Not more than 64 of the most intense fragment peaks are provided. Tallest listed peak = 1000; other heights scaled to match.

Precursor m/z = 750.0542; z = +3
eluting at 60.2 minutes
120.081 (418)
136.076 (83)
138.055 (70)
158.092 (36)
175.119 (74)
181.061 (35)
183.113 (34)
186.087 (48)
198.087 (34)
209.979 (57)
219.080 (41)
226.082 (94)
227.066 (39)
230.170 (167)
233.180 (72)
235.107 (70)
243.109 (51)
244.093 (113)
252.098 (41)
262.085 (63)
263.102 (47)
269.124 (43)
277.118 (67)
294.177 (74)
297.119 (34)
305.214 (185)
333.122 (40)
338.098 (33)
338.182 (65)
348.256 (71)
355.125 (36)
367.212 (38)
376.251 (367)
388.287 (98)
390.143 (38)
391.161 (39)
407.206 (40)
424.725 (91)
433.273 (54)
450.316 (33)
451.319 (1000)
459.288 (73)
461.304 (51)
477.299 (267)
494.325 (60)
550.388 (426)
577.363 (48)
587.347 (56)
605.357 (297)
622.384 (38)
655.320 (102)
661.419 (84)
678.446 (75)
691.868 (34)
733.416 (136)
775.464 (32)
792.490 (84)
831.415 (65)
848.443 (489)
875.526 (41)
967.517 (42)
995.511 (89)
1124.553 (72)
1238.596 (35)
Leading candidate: (+304.21)-ATQQDFENAM(+15.99)NQVK(+304.21), 99%
Chemical formula: C83[13C]14H156N22[15N]4O32S
Calculated monoisotopic mass: 2247.1451 Da
Intensity explained: 75%
Bond coverage: 12 of 13
Protein match: Enoyl-CoA delta isomerase 2 (Eci2, Q5XIC0)
Protein positions: 36-49
Species: Rattus norvegicus
Neutral mass: 2247.141 Da
Order not fixed by the main ion series: A9-M10
Ions assigned:
* 120.081 = immonium F
* 158.092 = internal-NA-CO
* 186.087 = internal-NA
* 219.080 = internal-AM(+15.99)
* 235.107 = internal-DF-CO
* 243.109 = internal-NQ
* 244.093 = internal-QD
* 262.085 = internal-M(+15.99)N
* 263.102 = internal-DF
* 277.118 = internal-FE
* 305.214 = cleaved tag
* 333.122 = internal-NAM(+15.99)
* 348.256 = a1
* 376.251 = b1
* 390.143 = internal-M(+15.99)NQ
* 391.161 = internal-QDF
* 451.319 = y1
* 459.288 = b2-H2O
* 477.299 = b2
* 550.388 = y2
* 577.363 = a3
* 587.347 = b3-H2O
* 605.357 = b3
* 661.419 = y3-NH3
* 678.446 = y3
* 733.416 = b4
* 775.464 = y4-NH3
* 792.490 = y4
* 831.415 = b5-NH3
* 848.443 = b5
* 875.526 = y5-CH4SO
* 967.517 = a6
* 995.511 = b6
* 1124.553 = b7
* 1238.596 = b8

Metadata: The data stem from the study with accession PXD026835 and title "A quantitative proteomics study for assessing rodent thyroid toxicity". The sample was obtained from Rattus norvegicus. Digestion protease: trypsin. The instrument in this experiment was Q Exactive HF; ions were fragmented by HCD.